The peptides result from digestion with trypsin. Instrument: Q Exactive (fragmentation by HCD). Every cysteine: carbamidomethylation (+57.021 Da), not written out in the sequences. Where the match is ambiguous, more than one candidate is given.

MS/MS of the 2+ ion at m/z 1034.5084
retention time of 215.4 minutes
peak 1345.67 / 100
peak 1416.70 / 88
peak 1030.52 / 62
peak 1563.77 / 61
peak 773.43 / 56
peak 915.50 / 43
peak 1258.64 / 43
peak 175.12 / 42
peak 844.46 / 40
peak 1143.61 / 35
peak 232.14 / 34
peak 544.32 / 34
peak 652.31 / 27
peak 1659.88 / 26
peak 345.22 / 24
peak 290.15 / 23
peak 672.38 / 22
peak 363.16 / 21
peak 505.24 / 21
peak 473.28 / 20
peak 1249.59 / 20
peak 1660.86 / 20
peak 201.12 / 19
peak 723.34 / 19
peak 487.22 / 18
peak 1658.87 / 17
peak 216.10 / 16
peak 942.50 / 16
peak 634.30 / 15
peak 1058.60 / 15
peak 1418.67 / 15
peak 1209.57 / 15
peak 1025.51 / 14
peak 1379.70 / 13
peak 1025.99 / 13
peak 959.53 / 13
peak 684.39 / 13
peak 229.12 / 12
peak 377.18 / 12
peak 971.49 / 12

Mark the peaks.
{"y1 +R": 175.12, "y2 +G": 232.14, "y3 +L": 345.22, "y4 +Q": 473.28, "y5 +A": 544.32, "y6 +Q": 672.38, "y7 +T": 773.43, "y8 +A": 844.46, "y9 +A": 915.50, "y10 +D": 1030.52, "y11 +L": 1143.61, "y12 +D": 1258.64, "y13 +S": 1345.67, "y14 +A": 1416.70, "y15 +F": 1563.77, "b3 +AAF": 290.15, "b4 +S": 377.18, "b5 +Q": 505.24, "b6 +F": 652.31, "b7 +A": 723.34, "b5-H2O": 487.22, "b6-H2O": 634.30, "precursor-H2O^2+": 1025.51, "precursor-NH3^2+": 1025.99, "internal-DL-CO": 201.12, "internal-SQ": 216.10, "internal-DL": 229.12, "internal-FSQ": 363.16}

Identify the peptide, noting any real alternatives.
1. AAFSQFASDLDAATQAQLGR: near certain

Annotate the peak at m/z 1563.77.
Assignment for m/z 1563.77: y15, i.e. the last 15 residues (FASDLDAATQAQLGR), charge 1+.

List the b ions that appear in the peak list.
b3, b4, b5, b6 and b7.

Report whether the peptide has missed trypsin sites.
Count: 0.

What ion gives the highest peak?
The signal at m/z 1345.67 is annotated y13: the last 13 residues (SDLDAATQAQLGR), charge 1+.